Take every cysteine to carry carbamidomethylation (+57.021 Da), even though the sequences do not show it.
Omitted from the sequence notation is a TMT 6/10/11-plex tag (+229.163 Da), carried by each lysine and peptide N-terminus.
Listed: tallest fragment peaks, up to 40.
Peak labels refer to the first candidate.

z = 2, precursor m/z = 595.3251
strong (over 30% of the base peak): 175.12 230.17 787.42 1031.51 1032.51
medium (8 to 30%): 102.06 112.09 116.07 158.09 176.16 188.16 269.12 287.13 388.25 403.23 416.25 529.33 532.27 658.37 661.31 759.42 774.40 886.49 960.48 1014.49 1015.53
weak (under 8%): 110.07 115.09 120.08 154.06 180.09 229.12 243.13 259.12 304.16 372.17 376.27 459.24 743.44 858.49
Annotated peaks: y1 +R (175.12), y2 +E (304.16), y3 +V (403.23), y4 +E (532.27), y5 +E (661.31), y6 +L (774.40), b1 +W (416.25), b2 +L (529.33), b3 +E (658.37), b4 +E (787.42), b5 +V (886.49), b6 +E (1015.53), y1-NH3 (158.09), y2-NH3 (287.13), a1 (388.25), a4 (759.42), a5 (858.49), int. EV (229.12), int. LE (243.13), int. LEE (372.17), immonium E (102.06), immonium R-NH3 (112.09), intact tag (230.17)
Peptide call: WLEEVER (0.99)
Modified residues: only the fixed ones
Precursor mass error: +1.2 ppm
Matched intensity: 67%
Cleavages seen: 6 of 6
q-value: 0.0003
Organism: Nematostella vectensis
Observed mass: 1188.636 Da
Order taken from the database: none

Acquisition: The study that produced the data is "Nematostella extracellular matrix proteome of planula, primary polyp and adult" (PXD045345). The sample under study is from Nematostella vectensis. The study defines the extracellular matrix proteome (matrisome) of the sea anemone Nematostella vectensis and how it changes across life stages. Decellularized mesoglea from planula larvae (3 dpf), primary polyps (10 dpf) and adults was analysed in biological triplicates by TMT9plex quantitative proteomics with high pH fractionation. Sample details: material: decellularized mesoglea (extracellular matrix). Peptides were produced with trypsin as the protease. Mass spectrometer used: Q Exactive.